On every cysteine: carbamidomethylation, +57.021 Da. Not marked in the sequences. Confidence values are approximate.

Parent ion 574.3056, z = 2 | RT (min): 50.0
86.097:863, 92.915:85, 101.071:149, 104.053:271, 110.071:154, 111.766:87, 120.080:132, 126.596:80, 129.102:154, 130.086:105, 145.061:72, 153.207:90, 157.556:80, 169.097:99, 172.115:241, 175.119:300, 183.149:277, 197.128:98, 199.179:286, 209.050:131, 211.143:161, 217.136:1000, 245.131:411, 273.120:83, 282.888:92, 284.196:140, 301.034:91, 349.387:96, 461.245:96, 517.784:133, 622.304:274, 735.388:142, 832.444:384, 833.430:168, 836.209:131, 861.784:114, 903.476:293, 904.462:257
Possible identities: {"MIAPLYFHR": "confident"}
PTMs: none; Monoisotopic mass: 1146.6008 Da; Precursor mass error: -3.6 ppm; Cleavages seen: 5 of 8; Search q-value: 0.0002; Source protein: Putative Proline iminopeptidase (NITMOv2_3217, A0A0K2GFI6); Residues: 164-172; Species: Nitrospira moscoviensis; Measured neutral mass: 1146.597 Da
Marked peaks:
86.097 immonium L/I
104.053 immonium M
110.071 immonium H
120.080 immonium F
169.097 AP internal
175.119 y1
183.149 PL-CO internal
211.143 PL internal
217.136 a2
245.131 b2
622.304 y4
735.388 y5
832.444 y6
903.476 y7

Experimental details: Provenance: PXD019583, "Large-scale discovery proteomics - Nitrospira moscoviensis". Sample: Nitrospira moscoviensis. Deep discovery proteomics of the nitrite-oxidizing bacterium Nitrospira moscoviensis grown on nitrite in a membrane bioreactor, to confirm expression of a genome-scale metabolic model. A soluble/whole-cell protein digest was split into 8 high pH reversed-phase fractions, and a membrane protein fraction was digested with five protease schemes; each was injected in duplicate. Experimental condition: run type: fraction series; strain: M-1; genome: NZ_CP011801.1; material: cells; medium: NOB mineral salts medium with nitrite; setting: membrane bioreactor, steady state; extract: soluble protein fraction, high pH reversed-phase fractionated; fraction: high pH fraction 7. Enzyme: trypsin. Spectrometer: Q Exactive.